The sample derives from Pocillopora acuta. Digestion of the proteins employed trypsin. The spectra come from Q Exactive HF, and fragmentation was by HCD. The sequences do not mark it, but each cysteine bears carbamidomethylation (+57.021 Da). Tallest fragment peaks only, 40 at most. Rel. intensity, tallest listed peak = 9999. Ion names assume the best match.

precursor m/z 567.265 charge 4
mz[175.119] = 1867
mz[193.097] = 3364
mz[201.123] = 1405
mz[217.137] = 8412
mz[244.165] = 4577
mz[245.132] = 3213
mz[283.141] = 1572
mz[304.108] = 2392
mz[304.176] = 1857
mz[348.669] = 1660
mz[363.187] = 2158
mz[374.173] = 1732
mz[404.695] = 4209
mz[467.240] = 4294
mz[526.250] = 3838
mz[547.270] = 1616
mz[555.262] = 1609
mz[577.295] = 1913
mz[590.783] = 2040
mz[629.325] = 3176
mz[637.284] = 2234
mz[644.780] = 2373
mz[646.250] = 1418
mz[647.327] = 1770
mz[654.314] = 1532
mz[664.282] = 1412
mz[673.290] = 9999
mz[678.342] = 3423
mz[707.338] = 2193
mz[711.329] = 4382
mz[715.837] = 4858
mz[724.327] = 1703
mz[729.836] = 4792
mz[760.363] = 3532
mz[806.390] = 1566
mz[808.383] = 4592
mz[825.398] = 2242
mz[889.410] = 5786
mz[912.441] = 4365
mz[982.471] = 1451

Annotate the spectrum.
b12²⁺ 673.290; b13²⁺ 729.836; y7 808.383; y6 711.329; b3 467.240; y7²⁺ 404.695; y4 526.250; b11²⁺ 644.780; y5-NH3 637.284; y14²⁺ 707.338; y3 363.187; b2 304.176; b5 724.327; b4-NH3 547.270; int. PGQ 283.141; y5 654.314; b12-H2O²⁺ 664.282

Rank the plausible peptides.
1. FRYPCEGPSHGGLPGQYSEK [99%]

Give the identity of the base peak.
The ion at m/z 673.290 is b12²⁺, corresponding to the first 12 residues (FRYPCEGPSHGG), charge 2+.

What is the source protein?
RHD domain-containing protein (pdam_00003205, A0A3M6UAT6, Pocillopora damicornis), residues 58 to 77; number of other genes with the same peptide: 1.

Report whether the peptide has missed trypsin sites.
Count: 1. Location: after R2.

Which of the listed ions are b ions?
b2, b3, b5, b11, b12 and b13.